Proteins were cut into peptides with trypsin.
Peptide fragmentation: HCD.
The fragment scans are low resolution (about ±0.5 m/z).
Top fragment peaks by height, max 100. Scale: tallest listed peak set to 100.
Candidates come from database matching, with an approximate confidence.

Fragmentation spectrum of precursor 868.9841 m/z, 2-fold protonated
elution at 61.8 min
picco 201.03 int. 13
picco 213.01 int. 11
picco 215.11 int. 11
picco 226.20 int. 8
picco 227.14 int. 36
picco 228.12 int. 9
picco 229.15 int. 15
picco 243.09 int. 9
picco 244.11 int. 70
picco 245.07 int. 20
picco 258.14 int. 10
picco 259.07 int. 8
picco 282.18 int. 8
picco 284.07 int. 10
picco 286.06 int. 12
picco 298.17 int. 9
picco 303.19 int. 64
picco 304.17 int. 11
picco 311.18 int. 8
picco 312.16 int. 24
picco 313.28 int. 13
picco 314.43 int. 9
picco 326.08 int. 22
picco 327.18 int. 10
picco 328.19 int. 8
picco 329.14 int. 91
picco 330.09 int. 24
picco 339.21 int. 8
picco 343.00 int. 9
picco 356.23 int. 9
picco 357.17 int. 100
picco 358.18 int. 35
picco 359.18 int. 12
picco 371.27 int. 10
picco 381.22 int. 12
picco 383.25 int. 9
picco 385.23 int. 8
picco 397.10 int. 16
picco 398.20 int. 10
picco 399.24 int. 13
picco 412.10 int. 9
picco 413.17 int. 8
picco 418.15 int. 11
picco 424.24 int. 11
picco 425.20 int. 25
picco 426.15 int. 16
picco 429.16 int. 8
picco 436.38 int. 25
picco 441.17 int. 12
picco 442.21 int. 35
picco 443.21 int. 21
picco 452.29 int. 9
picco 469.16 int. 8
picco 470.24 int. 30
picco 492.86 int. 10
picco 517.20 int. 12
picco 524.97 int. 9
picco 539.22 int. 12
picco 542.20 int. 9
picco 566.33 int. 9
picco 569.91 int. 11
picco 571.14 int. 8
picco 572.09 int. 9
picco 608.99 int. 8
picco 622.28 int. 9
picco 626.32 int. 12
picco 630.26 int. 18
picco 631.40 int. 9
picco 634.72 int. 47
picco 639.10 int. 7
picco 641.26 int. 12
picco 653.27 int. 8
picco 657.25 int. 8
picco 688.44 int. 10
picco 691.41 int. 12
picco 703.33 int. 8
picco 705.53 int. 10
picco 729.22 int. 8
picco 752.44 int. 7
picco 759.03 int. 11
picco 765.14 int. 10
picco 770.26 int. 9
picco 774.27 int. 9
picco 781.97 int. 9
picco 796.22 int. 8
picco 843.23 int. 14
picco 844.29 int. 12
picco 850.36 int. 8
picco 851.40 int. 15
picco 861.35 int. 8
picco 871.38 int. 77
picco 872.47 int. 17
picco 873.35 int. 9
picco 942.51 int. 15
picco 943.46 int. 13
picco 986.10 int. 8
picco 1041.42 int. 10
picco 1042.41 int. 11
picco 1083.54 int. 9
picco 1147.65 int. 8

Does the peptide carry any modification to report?
No, none.

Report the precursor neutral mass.
M = (m/z − 1.00728) × 2 = 1735.954 Da.

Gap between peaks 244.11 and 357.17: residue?
The gap equals 113.06 and corresponds to leucine or isoleucine (L/I), which has a residue mass of 113.08.

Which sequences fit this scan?
AGDIIPEVVNVLVDQR 0.99

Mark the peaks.
b4 = 357.17; a4 = 329.14; b3 = 244.11; y2 = 303.19; y11^2+ = 634.72; a5 = 442.21; b4 13C = 358.18; b5 = 470.24; y5 = 630.26; y8 = 942.51; y4 = 517.20; y3 = 418.15; b5-H2O = 452.29; y5 13C = 631.40; b4-H2O = 339.21

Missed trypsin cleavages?
It has none.

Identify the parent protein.
DNA ligase (ligA, O31498), residues 376 to 391.